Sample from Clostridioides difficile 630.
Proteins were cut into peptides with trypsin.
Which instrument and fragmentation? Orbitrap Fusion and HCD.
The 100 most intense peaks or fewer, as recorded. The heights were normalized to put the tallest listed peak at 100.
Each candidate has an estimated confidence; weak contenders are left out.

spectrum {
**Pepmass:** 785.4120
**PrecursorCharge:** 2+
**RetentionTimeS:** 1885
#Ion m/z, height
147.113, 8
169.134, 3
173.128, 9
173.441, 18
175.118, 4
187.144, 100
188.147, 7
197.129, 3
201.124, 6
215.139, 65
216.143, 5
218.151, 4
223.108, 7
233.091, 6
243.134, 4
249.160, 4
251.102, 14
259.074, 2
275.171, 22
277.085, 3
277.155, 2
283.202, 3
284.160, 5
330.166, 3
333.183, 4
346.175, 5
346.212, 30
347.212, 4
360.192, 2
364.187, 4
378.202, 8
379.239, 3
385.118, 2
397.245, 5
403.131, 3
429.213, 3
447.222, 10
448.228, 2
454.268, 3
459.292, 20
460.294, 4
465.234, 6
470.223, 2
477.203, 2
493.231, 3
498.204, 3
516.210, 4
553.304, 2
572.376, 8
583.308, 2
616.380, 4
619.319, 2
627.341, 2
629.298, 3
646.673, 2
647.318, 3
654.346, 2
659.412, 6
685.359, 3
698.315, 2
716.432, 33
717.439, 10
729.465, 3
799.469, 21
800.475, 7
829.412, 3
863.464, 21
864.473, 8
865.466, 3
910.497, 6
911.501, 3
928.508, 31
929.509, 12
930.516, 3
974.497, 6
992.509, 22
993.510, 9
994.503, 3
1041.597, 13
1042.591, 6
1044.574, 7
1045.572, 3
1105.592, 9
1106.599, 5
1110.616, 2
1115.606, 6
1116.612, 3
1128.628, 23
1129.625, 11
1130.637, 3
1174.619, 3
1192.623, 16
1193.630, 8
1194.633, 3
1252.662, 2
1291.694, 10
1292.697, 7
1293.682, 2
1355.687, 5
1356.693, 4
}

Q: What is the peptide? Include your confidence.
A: TLYSLEM[+15.9949]GSLLAGAK (prob. 99%)

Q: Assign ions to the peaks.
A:
  147.113 y1
  187.144 a2
  188.147 a2 M+1
  197.129 b2-H2O
  201.124 y2-NH3
  215.139 b2
  216.143 b2 M+1
  218.151 y2
  223.108 int(YS-CO)
  233.091 int(YS-H2O)
  243.134 int(LE)
  249.160 int(LY-CO)
  251.102 int(YS)
  259.074 int(EM[+15.9949]-H2O)
  275.171 y3
  277.085 int(EM[+15.9949])
  277.155 int(LY)
  330.166 int(SLE)
  346.175 int(LYS-H2O)
  346.212 y4
  347.212 y4 M+1
  360.192 b3-H2O
  364.187 int(LYS)
  378.202 b3
  447.222 b4-H2O
  448.228 b4-H2O M+1
  459.292 y5
  460.294 y5 M+1
  465.234 b4
  477.203 int(SLEM[+15.9949])
  493.231 int(YSLE)
  553.304 y11^2
  572.376 y6
  659.412 y7
  716.432 y8
  717.439 y8 M+1
  799.469 y9-CH4SO
  800.475 y9-CH4SO M+1
  863.464 y9
  864.473 y9 M+1
  928.508 y10-CH4SO
  929.509 y10-CH4SO M+1
  930.516 y10-CH4SO M+2
  974.497 y10-H2O
  992.509 y10
  993.510 y10 M+1
  1041.597 y11-CH4SO
  1105.592 y11
  1106.599 y11 M+1
  1128.628 y12-CH4SO
  1129.625 y12-CH4SO M+1
  1130.637 y12-CH4SO M+2
  1174.619 y12-H2O
  1192.623 y12
  1193.630 y12 M+1
  1194.633 y12 M+2
  1291.694 y13-CH4SO
  1292.697 y13-CH4SO M+1
  1355.687 y13
  1356.693 y13 M+1

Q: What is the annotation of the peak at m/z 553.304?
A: The identity of the m/z 553.304 peak is y11^2: the last 11 residues (LEMGSLLAGAK), charge 2+.

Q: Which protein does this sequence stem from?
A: Class III stress response-related ATPase, AAA+ superfamily (clpC, Q18CA9), residues 243 to 257.

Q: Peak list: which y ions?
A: y1, y2, y3, y4, y5, y6, y7, y8, y9, y10, y11, y12 and y13.